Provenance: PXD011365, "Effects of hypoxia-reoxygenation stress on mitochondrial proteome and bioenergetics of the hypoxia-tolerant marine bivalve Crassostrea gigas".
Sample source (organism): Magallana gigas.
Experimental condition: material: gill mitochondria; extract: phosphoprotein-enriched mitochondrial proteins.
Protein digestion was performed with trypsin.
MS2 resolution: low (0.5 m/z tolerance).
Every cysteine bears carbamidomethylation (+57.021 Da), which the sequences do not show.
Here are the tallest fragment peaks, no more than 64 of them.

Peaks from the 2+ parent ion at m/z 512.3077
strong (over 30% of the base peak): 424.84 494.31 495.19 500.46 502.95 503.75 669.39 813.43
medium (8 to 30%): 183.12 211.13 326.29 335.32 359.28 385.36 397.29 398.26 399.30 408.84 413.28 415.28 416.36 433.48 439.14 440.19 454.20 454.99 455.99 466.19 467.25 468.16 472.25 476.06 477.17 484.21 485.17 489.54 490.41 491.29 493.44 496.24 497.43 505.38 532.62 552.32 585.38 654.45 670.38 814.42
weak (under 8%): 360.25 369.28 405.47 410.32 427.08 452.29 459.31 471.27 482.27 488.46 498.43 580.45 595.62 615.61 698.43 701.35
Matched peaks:
  359.28 y(3) +PDK
  472.25 y(4) +L
  585.38 y(5) +L
  698.43 y(6) +L
  813.43 y(7) +D
  211.13 b(2) +PI
  326.29 b(3) +D
  439.14 b(4) +L
  552.32 b(5) +L
  183.12 a(2)
  502.95 prec-H2O++
  814.42 y(7) isotope
Call: PIDLLLPDK (very high)
Modifications: none | Mass error: -0.3 ppm | Explained intensity: 27% | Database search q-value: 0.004 | Precursor neutral mass: 1022.601 Da | Order taken from the database: P1-I2, P7-K9